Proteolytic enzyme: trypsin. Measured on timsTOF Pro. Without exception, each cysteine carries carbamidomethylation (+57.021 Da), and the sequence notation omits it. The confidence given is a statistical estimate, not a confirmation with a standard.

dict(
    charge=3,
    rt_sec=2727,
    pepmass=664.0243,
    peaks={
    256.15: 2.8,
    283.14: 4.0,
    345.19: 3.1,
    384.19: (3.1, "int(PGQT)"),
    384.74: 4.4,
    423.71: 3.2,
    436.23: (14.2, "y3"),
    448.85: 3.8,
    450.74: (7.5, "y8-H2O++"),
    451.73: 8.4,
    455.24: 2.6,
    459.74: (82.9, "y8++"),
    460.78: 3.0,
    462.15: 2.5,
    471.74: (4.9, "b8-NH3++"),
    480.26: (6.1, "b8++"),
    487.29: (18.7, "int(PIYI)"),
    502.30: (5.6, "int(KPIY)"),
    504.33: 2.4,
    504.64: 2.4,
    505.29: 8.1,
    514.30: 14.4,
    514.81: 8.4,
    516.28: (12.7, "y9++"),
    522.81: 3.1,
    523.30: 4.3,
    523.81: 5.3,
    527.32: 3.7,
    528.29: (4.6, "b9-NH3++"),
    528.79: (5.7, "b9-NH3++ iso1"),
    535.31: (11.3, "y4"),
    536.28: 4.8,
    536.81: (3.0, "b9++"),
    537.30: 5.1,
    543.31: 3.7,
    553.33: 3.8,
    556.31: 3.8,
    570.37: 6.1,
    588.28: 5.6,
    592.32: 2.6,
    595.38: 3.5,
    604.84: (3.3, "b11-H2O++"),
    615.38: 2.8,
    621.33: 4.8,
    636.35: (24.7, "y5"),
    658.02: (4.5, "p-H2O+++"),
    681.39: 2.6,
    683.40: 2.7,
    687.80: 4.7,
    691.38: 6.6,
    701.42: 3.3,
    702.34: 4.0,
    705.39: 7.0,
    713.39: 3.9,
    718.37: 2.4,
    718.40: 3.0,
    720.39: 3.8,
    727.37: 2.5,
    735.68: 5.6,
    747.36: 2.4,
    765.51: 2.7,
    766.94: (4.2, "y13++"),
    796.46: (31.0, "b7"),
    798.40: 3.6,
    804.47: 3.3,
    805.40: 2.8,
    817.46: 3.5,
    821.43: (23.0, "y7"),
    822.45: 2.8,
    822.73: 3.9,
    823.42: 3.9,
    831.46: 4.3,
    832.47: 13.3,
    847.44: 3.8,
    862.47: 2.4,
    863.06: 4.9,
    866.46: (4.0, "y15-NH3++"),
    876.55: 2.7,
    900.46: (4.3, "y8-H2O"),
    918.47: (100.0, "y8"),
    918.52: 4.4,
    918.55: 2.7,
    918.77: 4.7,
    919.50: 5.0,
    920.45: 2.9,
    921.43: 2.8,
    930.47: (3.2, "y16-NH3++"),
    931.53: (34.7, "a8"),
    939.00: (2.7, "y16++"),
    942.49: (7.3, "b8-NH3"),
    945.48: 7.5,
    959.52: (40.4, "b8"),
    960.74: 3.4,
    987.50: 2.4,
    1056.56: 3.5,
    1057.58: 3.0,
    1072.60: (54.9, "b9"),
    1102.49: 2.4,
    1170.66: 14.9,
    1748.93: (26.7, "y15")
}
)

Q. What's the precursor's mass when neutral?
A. 1989.051 Da, i.e. (m/z − 1.00728) × 3.

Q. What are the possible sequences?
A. IQTDKPIYIPGQTVNFR
Posterior probability: 99%